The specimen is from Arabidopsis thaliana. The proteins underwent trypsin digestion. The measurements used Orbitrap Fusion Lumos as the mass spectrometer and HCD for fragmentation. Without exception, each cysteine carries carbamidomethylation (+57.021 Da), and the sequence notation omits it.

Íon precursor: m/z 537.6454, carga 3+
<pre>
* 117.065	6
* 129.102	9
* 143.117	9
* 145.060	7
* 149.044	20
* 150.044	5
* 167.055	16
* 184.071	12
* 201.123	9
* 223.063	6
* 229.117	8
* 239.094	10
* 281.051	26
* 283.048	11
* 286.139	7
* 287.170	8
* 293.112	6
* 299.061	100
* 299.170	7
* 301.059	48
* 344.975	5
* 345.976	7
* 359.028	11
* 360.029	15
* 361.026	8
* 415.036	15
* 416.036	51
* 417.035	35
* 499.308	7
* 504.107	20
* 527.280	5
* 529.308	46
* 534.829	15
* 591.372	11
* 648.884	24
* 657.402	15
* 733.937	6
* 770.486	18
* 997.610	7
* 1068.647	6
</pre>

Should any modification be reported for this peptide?
Nope.

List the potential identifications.
GSGLDIANLLKPSLGR
How sure: 99%

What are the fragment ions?
529.308 → y(5)+
657.402 → y(6)+
770.486 → y(7)+
997.610 → y(9)+
499.308 → y(9)++
1068.647 → y(10)+
534.829 → y(10)++
591.372 → y(11)++
648.884 → y(12)++
733.937 → y(14)++
145.060 → b(2)+
184.071 → b(3)-H2O+
117.065 → a(2)+
286.139 → internal-GLD
299.170 → internal-IAN

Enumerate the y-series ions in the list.
y5, y6, y7, y9, y10, y11, y12 and y14.

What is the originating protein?
Chaperone protein ClpD, chloroplastic (CLPD, P42762), residues 404 to 419; it is shared, with other genes numbering 2.